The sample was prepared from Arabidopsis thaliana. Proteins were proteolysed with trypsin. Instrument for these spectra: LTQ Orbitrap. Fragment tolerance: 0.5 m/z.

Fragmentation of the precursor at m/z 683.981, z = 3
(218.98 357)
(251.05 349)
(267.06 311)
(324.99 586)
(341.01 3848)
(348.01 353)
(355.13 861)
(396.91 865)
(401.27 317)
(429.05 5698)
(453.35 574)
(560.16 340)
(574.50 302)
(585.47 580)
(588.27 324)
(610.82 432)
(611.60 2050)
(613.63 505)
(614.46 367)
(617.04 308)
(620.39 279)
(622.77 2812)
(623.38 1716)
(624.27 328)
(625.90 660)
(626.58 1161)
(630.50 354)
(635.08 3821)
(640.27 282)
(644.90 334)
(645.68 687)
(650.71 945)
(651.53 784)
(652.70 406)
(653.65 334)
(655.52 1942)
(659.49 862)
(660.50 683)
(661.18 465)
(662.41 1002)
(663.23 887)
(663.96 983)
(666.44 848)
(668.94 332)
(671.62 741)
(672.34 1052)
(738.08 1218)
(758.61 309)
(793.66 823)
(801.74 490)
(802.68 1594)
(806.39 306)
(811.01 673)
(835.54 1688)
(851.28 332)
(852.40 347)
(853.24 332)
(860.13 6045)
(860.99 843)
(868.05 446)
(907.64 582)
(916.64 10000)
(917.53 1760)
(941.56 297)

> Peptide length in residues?
Residues: 17.

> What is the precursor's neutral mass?
Computed: 2048.921 Da. Method: (m/z − 1.00728) × 3.

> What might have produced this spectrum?
AFLDEDDPNQLPQS[+79.9663]PKR - very strong

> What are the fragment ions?
218.98 = b2, 396.91 = y6^2, 611.60 = y15^3, 622.77 = y10^2, 738.08 = y12^2, 802.68 = y13^2, 806.39 = b7, 811.01 = y14-H3PO4^2, 860.13 = y14^2, 916.64 = y15^2

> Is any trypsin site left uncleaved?
The sequence shows 1: after K16.

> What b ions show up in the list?
b2 and b7.

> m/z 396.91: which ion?
The peak at m/z 396.91 is y6^2: the last 6 residues (PQSPKR), charge 2+.